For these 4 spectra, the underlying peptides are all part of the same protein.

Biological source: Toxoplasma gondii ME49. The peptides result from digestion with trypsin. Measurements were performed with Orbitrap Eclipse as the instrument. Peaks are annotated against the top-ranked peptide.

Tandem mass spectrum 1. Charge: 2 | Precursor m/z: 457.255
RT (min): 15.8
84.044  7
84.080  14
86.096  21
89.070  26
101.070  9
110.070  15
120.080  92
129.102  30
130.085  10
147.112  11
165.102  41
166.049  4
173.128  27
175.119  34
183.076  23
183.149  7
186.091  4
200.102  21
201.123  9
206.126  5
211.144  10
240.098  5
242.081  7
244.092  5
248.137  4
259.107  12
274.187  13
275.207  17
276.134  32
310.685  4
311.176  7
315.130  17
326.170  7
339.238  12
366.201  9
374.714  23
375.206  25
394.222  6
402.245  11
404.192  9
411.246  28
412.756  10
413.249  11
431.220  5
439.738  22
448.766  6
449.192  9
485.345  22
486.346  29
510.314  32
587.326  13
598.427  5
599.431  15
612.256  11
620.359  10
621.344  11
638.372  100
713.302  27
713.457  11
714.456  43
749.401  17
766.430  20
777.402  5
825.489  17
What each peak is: 84.044: Q-NH3 immonium, 101.070: Q immonium, 110.070: H immonium, 120.080: F immonium, 175.119: y1, 248.137: a2, 259.107: b2-NH3, 274.187: y2, 276.134: b2, 311.176: y5-NH3++, 375.206: y6-NH3++, 394.222: y3-NH3, 404.192: b3, 411.246: y3, 510.314: y4, 621.344: y5-NH3, 638.372: y5, 749.401: y6-NH3, 766.430: y6
Peptide: FQQVHVR (near certain, 99%)

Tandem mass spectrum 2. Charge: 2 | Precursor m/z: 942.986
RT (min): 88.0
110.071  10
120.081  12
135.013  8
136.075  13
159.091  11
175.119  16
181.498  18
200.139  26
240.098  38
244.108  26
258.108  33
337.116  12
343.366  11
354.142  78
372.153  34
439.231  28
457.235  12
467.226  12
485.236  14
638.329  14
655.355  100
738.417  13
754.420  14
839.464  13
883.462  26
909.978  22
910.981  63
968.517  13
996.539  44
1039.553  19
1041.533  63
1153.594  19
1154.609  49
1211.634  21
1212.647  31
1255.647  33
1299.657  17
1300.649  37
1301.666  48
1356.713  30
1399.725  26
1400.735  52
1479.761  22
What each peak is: 159.091: W immonium, 175.119: y1, 244.108: b2, 638.329: y6-NH3, 655.355: y6, 754.420: y7, 883.462: y8, 996.539: y9, 1154.609: y11, 1255.647: y12, 1356.713: y13
Peptide: GWVWTTSALEVPPSAQR (near certain, 99%)

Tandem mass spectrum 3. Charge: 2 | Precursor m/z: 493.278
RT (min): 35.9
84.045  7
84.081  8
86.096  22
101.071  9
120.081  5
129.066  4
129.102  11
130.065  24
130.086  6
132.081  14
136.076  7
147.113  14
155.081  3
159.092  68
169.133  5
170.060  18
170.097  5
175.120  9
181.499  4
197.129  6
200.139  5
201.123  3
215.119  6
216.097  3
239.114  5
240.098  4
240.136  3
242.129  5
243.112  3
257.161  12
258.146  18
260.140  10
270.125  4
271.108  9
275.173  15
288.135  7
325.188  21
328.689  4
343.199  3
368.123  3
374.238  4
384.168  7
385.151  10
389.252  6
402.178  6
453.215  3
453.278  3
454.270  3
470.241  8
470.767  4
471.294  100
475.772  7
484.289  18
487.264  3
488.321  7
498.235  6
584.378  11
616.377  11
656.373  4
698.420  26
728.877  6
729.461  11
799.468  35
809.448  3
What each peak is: 84.045: Q-NH3 immonium, 84.081: K-NH3 immonium, 86.096: L/I immonium, 101.071: Q immonium, 129.102: y1-H2O, 130.086: y1-NH3, 147.113: y1, 159.092: W immonium, 169.133: int(PV-CO), 197.129: int(PV), 216.097: int(TN), 257.161: y2-H2O, 258.146: y2-NH3, 260.140: a2, 270.125: b2-H2O, 275.173: y2, 288.135: b2, 325.188: int(NIP), 374.238: y3, 384.168: b3-H2O, 385.151: b3-NH3, 402.178: b3, 454.270: y4-NH3, 471.294: y4, 498.235: b4-NH3, 584.378: y5, 698.420: y6, 799.468: y7
Peptide: WTNIPVQK (near certain, 99%)
Probable co-eluting peptide: QQLQVTIR (2+), giving 175.120: y1, 389.252: y3, 488.321: y4, 616.377: y5, 729.461: y6

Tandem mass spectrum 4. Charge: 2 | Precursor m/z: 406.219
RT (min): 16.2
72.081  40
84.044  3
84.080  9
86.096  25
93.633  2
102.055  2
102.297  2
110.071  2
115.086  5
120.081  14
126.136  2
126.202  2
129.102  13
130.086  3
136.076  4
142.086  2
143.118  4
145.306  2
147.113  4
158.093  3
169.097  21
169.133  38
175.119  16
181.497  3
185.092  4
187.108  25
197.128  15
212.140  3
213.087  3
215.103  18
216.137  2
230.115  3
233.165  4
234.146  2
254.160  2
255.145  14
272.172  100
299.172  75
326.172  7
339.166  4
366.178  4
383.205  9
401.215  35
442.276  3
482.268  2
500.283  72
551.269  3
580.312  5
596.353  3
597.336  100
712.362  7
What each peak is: 72.081: V immonium, 84.044: E-H2O immonium, 102.055: E immonium, 158.093: y1-NH3, 169.133: int(PV-CO), 175.119: y1, 185.092: int(DP-CO), 187.108: a2, 197.128: int(PV), 213.087: int(DP), 215.103: b2, 254.160: y2-H2O, 255.145: y2-NH3, 272.172: y2, 299.172: y5++, 326.172: int(PVE), 383.205: y3-H2O, 401.215: y3, 482.268: y4-H2O, 500.283: y4, 580.312: y5-NH3, 597.336: y5, 712.362: y6
Peptide: VDPVEPR (near certain, 99%)

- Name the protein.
  Heat shock protein 101, putative (TGME49_257990, S8GLC5).

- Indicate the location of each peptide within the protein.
  FQQVHVR (331-337), WTNIPVQK (545-552), VDPVEPR (734-740), GWVWTTSALEVPPSAQR (863-879).

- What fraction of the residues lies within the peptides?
  In residues: 39 of 927, or 4%.